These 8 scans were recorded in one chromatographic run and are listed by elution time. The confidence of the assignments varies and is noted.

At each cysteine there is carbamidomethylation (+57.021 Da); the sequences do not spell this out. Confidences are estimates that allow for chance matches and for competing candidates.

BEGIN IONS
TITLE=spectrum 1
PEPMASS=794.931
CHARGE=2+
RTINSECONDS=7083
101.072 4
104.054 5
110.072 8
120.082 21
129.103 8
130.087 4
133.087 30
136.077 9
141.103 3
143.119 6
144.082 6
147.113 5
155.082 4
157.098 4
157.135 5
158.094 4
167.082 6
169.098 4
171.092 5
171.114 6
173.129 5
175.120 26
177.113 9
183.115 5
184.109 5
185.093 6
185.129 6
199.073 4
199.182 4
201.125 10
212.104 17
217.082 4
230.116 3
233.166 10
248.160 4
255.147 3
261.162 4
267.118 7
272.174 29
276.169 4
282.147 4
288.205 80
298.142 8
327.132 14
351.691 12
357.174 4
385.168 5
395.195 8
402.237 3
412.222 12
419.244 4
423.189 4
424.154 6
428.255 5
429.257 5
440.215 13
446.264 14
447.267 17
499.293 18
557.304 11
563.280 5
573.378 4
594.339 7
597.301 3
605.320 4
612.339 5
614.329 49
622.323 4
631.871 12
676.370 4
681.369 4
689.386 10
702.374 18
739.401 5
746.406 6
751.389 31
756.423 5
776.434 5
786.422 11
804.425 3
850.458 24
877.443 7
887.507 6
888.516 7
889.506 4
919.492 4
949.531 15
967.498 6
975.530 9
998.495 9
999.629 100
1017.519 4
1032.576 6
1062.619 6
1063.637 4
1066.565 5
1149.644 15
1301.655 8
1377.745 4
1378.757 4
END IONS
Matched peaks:
m/z 175.120: y1
m/z 288.205: y2
m/z 557.304: y5
m/z 614.329: y6
m/z 751.389: y7
m/z 850.458: y8
m/z 949.531: y9
m/z 1062.619: y10
m/z 1149.644: y11
m/z 631.871: y12²⁺
m/z 1377.745: y13
m/z 689.386: y13²⁺
m/z 746.406: y14²⁺
m/z 212.104: b2
m/z 327.132: b3
m/z 440.215: b4
m/z 739.401: b7
m/z 975.530: b9
m/z 1301.655: b13
m/z 158.094: y1-NH3
m/z 597.301: y6-NH3
m/z 423.189: b4-NH3
m/z 622.323: b6-H2O
m/z 184.109: a2
m/z 412.222: a4
m/z 786.422: prec-NH3²⁺
m/z 110.072: imm. H
m/z 1378.757: y13+i
Peptide call: PNN[+0.9840]LSLVVHGPGDLR
Posterior probability: 0.99

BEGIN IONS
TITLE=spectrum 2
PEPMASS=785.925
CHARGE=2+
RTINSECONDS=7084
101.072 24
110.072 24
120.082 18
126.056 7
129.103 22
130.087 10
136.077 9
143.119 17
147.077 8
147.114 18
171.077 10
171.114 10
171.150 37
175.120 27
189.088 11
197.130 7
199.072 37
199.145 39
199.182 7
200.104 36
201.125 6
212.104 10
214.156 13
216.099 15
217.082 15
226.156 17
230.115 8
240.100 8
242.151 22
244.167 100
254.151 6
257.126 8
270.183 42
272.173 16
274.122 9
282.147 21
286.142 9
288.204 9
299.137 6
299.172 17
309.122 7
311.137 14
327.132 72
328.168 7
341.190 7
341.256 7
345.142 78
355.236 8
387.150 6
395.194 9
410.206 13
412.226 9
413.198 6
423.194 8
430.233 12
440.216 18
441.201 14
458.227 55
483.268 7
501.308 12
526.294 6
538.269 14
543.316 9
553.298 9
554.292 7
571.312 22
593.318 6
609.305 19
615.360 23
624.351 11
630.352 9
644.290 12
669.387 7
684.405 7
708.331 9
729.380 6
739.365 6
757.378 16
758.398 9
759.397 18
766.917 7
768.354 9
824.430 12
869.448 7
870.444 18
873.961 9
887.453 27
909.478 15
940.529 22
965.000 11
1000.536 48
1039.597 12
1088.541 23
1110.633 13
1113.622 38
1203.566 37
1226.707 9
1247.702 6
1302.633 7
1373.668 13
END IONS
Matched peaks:
m/z 147.114: y1
m/z 244.167: y2
m/z 501.308: y5
m/z 630.352: y6
m/z 759.397: y7
m/z 887.453: y8
m/z 1000.536: y9
m/z 1113.622: y10
m/z 1226.707: y11
m/z 217.082: b2
m/z 345.142: b3
m/z 458.227: b4
m/z 571.312: b5
m/z 129.103: y1-H2O
m/z 130.087: y1-NH3
m/z 226.156: y2-H2O
m/z 869.448: y8-H2O
m/z 199.072: b2-H2O
m/z 327.132: b3-H2O
m/z 440.216: b4-H2O
m/z 441.201: b4-NH3
m/z 553.298: b5-H2O
m/z 189.088: a2
m/z 430.233: a4
m/z 543.316: a5
m/z 355.236: int. QII
m/z 101.072: imm. Q
Peptide call: N[+0.9840]TQIIIQEESGIPK
Posterior probability: 0.90
Next best: NTQ[+0.9840]IIIQEESGIPK, 0.05

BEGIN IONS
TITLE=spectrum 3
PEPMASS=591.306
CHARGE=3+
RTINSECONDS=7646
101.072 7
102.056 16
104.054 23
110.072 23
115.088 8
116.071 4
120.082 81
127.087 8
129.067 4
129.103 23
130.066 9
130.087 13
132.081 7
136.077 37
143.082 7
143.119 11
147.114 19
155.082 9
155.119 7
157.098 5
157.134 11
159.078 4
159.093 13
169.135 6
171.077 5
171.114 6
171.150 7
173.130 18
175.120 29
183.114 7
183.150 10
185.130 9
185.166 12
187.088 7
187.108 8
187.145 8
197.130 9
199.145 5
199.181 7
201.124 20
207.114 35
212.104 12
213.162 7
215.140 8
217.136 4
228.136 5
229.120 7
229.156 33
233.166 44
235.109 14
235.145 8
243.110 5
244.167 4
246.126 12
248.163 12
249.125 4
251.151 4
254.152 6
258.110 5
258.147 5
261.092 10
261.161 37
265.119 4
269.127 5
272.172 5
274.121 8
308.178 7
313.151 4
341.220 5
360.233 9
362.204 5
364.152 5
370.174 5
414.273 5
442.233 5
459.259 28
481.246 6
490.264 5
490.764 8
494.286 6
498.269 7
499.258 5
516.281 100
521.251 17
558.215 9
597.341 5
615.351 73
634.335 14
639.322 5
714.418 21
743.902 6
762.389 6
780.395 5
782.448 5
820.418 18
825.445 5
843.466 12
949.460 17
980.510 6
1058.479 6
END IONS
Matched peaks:
m/z 147.114: y1
m/z 248.163: y2
m/z 362.204: y3
m/z 459.259: y4
m/z 516.281: y5
m/z 615.351: y6
m/z 308.178: y6²⁺
m/z 714.418: y7
m/z 843.466: y8
m/z 261.161: b2
m/z 360.233: b3
m/z 1058.479: b9
m/z 129.103: y1-H2O
m/z 130.087: y1-NH3
m/z 116.071: y2-NH3²⁺
m/z 442.233: y4-NH3
m/z 498.269: y5-H2O
m/z 499.258: y5-NH3
m/z 597.341: y6-H2O
m/z 825.445: y8-H2O
m/z 780.395: b7-H2O
m/z 233.166: a2
m/z 127.087: int. GP-CO
m/z 155.082: int. GP
m/z 157.098: int. VG
m/z 171.150: int. VV-CO
m/z 185.166: int. LV-CO
m/z 199.145: int. VV
m/z 201.124: int. EV-CO
m/z 212.104: int. PN
m/z 213.162: int. LV
m/z 229.120: int. EV
m/z 254.152: int. VGP
m/z 261.092: int. ME
m/z 265.119: int. YT
m/z 269.127: int. GPN
m/z 313.151: int. PNT
m/z 370.174: int. GPNT
m/z 102.056: imm. E
m/z 104.054: imm. M
m/z 120.082: imm. F
m/z 136.077: imm. Y
Peptide call: FLVYTSSMEVVGPNTK
Posterior probability: 0.99

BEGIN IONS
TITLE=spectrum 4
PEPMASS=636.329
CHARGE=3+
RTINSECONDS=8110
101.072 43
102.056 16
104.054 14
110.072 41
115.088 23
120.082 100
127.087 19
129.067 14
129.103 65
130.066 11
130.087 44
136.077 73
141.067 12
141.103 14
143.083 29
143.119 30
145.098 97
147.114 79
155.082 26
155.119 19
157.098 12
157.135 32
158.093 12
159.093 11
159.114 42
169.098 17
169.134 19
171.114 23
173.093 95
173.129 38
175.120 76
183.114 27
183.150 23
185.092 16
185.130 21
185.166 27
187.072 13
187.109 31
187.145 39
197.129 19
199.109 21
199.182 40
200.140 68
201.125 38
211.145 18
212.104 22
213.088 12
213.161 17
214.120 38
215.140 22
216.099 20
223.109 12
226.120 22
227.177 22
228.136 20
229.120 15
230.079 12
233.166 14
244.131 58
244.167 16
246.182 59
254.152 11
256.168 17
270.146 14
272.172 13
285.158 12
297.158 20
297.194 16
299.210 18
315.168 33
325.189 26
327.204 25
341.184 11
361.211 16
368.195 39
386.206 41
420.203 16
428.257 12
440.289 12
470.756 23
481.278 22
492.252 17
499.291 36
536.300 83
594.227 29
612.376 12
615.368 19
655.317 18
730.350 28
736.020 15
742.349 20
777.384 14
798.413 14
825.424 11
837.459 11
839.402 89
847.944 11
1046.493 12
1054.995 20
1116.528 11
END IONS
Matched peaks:
m/z 147.114: y1
m/z 246.182: y2
m/z 361.211: y3
m/z 492.252: y4
m/z 655.317: y5
m/z 742.349: y6
m/z 839.402: y7
m/z 420.203: y7²⁺
m/z 173.093: b2
m/z 244.131: b3
m/z 315.168: b4
m/z 386.206: b5
m/z 499.291: b6
m/z 612.376: b7
m/z 129.103: y1-H2O
m/z 130.087: y1-NH3
m/z 155.082: b2-H2O
m/z 226.120: b3-H2O
m/z 297.158: b4-H2O
m/z 368.195: b5-H2O
m/z 481.278: b6-H2O
m/z 145.098: a2
m/z 214.120: int. AAA
m/z 256.168: int. AAI
m/z 285.158: int. AAAA
m/z 327.204: int. AAAI
m/z 594.227: int. PSYMD
m/z 104.054: imm. M
m/z 136.077: imm. Y
Peptide call: TAAAAIILN[+0.9840]NNPSYMDVK
Posterior probability: 0.35
Next best: TAAAAIILNN[+0.9840]NPSYMDVK, 0.30; TAAAAIILNNN[+0.9840]PSYMDVK, 0.30

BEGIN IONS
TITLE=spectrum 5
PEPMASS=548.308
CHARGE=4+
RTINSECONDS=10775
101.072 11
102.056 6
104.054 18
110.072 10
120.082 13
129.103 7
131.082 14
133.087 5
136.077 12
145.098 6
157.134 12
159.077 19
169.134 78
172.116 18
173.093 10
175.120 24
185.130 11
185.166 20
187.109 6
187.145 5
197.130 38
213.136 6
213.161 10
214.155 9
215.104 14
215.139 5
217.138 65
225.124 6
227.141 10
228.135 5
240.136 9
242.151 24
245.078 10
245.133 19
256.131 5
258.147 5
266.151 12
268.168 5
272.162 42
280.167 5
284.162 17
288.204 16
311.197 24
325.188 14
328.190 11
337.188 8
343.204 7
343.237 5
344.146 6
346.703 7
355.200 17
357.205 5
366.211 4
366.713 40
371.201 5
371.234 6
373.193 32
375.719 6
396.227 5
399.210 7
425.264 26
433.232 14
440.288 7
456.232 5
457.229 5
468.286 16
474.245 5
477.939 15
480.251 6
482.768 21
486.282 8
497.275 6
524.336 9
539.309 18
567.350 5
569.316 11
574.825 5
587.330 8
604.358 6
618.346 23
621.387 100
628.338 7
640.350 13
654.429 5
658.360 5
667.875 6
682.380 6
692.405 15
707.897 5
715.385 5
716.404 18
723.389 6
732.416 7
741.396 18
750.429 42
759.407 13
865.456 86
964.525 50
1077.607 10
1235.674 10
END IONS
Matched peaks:
m/z 175.120: y1
m/z 288.204: y2
m/z 425.264: y3
m/z 213.136: y3²⁺
m/z 524.336: y4
m/z 621.387: y5
m/z 311.197: y5²⁺
m/z 750.429: y6
m/z 375.719: y6²⁺
m/z 865.456: y7
m/z 433.232: y7²⁺
m/z 964.525: y8
m/z 482.768: y8²⁺
m/z 1077.607: y9
m/z 539.309: y9²⁺
m/z 574.825: y10²⁺
m/z 1235.674: y11
m/z 618.346: y11²⁺
m/z 667.875: y12²⁺
m/z 716.404: y13²⁺
m/z 477.939: y13³⁺
m/z 245.133: b2
m/z 373.193: b3
m/z 587.330: b5
m/z 658.360: b6
m/z 759.407: b7
m/z 604.358: y5-NH3
m/z 732.416: y6-H2O
m/z 366.713: y6-H2O²⁺
m/z 707.897: y13-NH3²⁺
m/z 569.316: b5-H2O
m/z 640.350: b6-H2O
m/z 741.396: b7-H2O
m/z 217.138: a2
m/z 131.082: int. SA-CO
m/z 145.098: int. TA-CO
m/z 157.134: int. AL-CO
m/z 159.077: int. SA
m/z 169.134: int. PV-CO
m/z 173.093: int. TA
m/z 185.130: int. AL
m/z 185.166: int. LV-CO
m/z 187.109: int. VS
m/z 187.145: int. LT-CO
m/z 197.130: int. PV
m/z 213.161: int. LV
m/z 214.155: int. IQ-CO
m/z 215.104: int. VD
m/z 215.139: int. LT
m/z 240.136: int. VSA-H2O
m/z 242.151: int. IQ
m/z 245.078: int. DE
m/z 258.147: int. VSA
m/z 266.151: int. PVS-H2O
m/z 272.162: int. SAL
m/z 284.162: int. PVS
m/z 328.190: int. LVD
m/z 344.146: int. VDE
m/z 355.200: int. PVSA
m/z 457.229: int. LVDE
m/z 468.286: int. PVSAL
m/z 567.350: int. PVSALV
m/z 101.072: imm. Q
m/z 102.056: imm. E
m/z 104.054: imm. M
m/z 110.072: imm. H
Peptide call: MIQLTATPVSALVDEPVHIR
Posterior probability: 0.99

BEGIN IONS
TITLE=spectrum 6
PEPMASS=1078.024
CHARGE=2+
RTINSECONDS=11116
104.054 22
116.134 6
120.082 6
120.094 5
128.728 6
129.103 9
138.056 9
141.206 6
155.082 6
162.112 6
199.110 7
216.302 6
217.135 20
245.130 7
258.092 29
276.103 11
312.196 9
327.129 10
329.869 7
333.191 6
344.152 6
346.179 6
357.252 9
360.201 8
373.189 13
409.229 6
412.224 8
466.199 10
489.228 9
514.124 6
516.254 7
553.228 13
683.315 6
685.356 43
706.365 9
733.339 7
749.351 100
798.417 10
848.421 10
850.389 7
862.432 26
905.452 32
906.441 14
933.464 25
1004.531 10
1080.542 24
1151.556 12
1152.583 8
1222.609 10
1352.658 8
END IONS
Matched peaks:
m/z 466.199: y4
m/z 553.228: y5
m/z 749.351: y7
m/z 862.432: y8
m/z 933.464: y9
m/z 1080.542: y10
m/z 1151.556: y11
m/z 1222.609: y12
m/z 276.103: b3
m/z 129.103: y1-H2O
m/z 489.228: y5-CH4SO
m/z 685.356: y7-CH4SO
m/z 258.092: b3-H2O
m/z 155.082: int. GP
m/z 217.135: int. PF-CO
m/z 245.130: int. PF
m/z 373.189: int. PFQ
m/z 104.054: imm. M
m/z 120.082: imm. F
Peptide call: GSMVGPFQEAAFALPVSGM[+15.9949]DK
Posterior probability: 0.90

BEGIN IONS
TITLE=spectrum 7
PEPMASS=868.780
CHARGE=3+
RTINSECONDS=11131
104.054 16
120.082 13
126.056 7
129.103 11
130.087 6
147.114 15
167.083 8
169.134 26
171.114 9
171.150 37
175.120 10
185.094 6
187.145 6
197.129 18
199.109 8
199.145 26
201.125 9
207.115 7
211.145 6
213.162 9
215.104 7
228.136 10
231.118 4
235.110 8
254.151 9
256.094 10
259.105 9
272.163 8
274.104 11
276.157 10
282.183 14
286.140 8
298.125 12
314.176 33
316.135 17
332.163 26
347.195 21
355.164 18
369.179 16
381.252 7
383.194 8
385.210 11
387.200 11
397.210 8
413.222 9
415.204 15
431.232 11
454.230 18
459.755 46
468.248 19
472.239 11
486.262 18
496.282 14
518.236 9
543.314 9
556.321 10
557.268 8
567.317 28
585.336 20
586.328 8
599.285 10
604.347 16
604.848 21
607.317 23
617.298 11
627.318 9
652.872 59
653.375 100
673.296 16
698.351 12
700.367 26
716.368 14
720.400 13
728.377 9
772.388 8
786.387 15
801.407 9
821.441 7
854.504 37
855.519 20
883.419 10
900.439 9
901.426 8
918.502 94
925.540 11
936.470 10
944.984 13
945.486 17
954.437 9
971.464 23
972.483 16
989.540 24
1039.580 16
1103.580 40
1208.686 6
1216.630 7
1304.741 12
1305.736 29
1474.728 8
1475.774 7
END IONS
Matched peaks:
m/z 147.114: y1
m/z 276.157: y2
m/z 347.195: y3
m/z 607.317: y5
m/z 720.400: y6
m/z 821.441: y7
m/z 918.502: y8
m/z 459.755: y8²⁺
m/z 989.540: y9
m/z 1103.580: y10
m/z 944.984: y18²⁺
m/z 199.145: b2
m/z 314.176: b3
m/z 385.210: b4
m/z 472.239: b5
m/z 716.368: b7
m/z 129.103: y1-H2O
m/z 130.087: y1-NH3
m/z 543.314: y5-CH4SO
m/z 854.504: y8-CH4SO
m/z 925.540: y9-CH4SO
m/z 486.262: y9-H2O²⁺
m/z 1039.580: y10-CH4SO
m/z 936.470: y18-NH3²⁺
m/z 454.230: b5-H2O
m/z 567.317: b6-H2O
m/z 698.351: b7-H2O
m/z 171.150: a2
m/z 254.151: int. ASI-H2O
m/z 256.094: int. DAS-H2O
m/z 259.105: int. SGN
m/z 272.163: int. ASI
m/z 274.104: int. DAS
m/z 286.140: int. VDA
m/z 298.125: int. MPS-H2O
m/z 316.135: int. MPS
m/z 332.163: int. SIM
m/z 415.204: int. PSMV
m/z 104.054: imm. M
m/z 945.486: y18²⁺+i
Peptide call: VVDASIMPSMVSGNLNAPTIM[+15.9949]IAEK
Posterior probability: 0.99

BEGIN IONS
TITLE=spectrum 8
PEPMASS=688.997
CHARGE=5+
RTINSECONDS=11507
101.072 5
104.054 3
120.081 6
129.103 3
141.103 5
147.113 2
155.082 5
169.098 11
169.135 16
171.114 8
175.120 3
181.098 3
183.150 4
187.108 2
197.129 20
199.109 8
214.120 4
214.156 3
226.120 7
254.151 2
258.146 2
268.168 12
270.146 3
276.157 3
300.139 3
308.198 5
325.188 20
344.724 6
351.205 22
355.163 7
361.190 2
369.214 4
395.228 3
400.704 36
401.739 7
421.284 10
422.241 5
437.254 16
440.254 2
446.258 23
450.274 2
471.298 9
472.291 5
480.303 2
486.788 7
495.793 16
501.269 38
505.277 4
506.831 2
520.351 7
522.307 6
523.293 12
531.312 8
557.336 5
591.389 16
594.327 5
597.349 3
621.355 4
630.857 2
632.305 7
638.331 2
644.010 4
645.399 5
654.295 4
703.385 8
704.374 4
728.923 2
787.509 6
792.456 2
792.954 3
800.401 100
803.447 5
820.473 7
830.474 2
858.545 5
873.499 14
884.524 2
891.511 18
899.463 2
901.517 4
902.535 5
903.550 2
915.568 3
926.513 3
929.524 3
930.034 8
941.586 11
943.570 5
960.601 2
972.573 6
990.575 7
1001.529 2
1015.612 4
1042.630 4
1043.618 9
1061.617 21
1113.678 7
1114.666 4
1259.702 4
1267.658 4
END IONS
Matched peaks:
m/z 147.113: y1
m/z 276.157: y2
m/z 501.269: y4
m/z 632.305: y5
m/z 800.401: y7
m/z 400.704: y7²⁺
m/z 899.463: y8
m/z 929.524: y18²⁺
m/z 820.473: b8
m/z 891.511: b9
m/z 446.258: b9²⁺
m/z 990.575: b10
m/z 495.793: b10²⁺
m/z 1061.617: b11
m/z 531.312: b11²⁺
m/z 1259.702: b13
m/z 792.456: b16²⁺
m/z 129.103: y1-H2O
m/z 258.146: y2-H2O
m/z 703.385: b7-H2O
m/z 704.374: b7-NH3
m/z 803.447: b8-NH3
m/z 401.739: b8-H2O²⁺
m/z 873.499: b9-H2O
m/z 437.254: b9-H2O²⁺
m/z 972.573: b10-H2O
m/z 486.788: b10-H2O²⁺
m/z 1043.618: b11-H2O
m/z 522.307: b11-H2O²⁺
m/z 621.355: b13-H2O²⁺
m/z 199.109: a2
m/z 141.103: int. AP-CO
m/z 169.098: int. AP
m/z 169.135: int. PV-CO
m/z 171.114: int. AV
m/z 197.129: int. PV
m/z 226.120: int. QP
m/z 268.168: int. PAV
m/z 270.146: int. APT
m/z 300.139: int. PAM
m/z 308.198: int. PPI
m/z 325.188: int. PVQ
m/z 355.163: int. PQE
m/z 369.214: int. VAPT
m/z 395.228: int. PTPV
m/z 421.284: int. PPII
m/z 422.241: int. PVQP
m/z 520.351: int. PPIIV
m/z 523.293: int. PTPVQ
m/z 591.389: int. PPIIVA
m/z 654.295: int. PAMPQE
m/z 101.072: imm. Q
m/z 104.054: imm. M
m/z 792.954: b16²⁺+i
Peptide call: EPVRAPAVAVAPTPVQPPIIVAPVATVPAMPQEK
Posterior probability: 0.90

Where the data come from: Sample: Homo sapiens. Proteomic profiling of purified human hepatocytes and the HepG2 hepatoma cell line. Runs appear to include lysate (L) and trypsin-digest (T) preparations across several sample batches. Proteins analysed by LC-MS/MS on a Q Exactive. Sample details: method: Q Exactive, LC-MS/MS. Proteolysis: trypsin. The fragments were produced by HCD.